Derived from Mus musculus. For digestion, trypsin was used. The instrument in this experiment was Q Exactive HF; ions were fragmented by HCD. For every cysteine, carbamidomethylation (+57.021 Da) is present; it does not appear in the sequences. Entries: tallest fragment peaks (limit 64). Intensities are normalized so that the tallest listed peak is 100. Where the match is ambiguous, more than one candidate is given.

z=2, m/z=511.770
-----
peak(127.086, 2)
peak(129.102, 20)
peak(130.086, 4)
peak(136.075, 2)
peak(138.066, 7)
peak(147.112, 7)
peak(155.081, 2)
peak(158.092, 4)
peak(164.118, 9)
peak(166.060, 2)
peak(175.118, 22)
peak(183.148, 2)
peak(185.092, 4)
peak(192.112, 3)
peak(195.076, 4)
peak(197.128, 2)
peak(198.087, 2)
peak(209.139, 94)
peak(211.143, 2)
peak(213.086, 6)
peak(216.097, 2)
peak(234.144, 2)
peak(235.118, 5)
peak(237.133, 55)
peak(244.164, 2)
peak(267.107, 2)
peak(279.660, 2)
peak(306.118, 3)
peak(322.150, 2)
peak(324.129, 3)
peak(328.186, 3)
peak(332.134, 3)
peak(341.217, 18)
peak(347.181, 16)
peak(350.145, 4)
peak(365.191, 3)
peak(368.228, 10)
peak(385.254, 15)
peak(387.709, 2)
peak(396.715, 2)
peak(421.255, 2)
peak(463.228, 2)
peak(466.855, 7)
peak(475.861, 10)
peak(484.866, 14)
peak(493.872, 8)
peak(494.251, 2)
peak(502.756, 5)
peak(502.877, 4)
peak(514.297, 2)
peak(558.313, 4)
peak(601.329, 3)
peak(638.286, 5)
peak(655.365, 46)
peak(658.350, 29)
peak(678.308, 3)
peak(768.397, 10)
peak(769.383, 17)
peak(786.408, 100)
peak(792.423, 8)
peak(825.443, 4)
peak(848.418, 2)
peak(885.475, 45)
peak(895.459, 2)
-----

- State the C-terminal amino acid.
  That is arginine (R).

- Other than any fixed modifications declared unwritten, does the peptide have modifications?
  Modifications to report: none.

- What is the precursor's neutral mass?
  Mass (neutral) 1021.525 Da, computed as (m/z − 1.00728) × 2.

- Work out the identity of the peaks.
  y1 +R 175.118; y3 +PI 385.254; y4 +E 514.297; y5 +S 601.329; y6 +G 658.350; y7 +Q 786.408; y8 +V 885.475; b2 +HV 237.133; b3 +Q 365.191; b6 +GSE 638.286; b8 +PI 848.418; y1-NH3 158.092; y3-NH3 368.228; y7-H2O 768.397; y7-NH3 769.383; b3-H2O 347.181; a2 209.139; int(PI-CO) 183.148; int(PI) 211.143

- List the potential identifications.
  HVQGSEPIR
Confidence in the match: 99%
Other contenders: none

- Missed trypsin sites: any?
  It has none.

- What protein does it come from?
  Titin (Ttn, A2ASS6), residues 9256 to 9264.

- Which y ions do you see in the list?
  y1, y3, y4, y5, y6, y7 and y8.

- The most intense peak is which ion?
  At m/z 786.408 the ion is y7, which denotes the last 7 residues (QGSEPIR), charge 1+.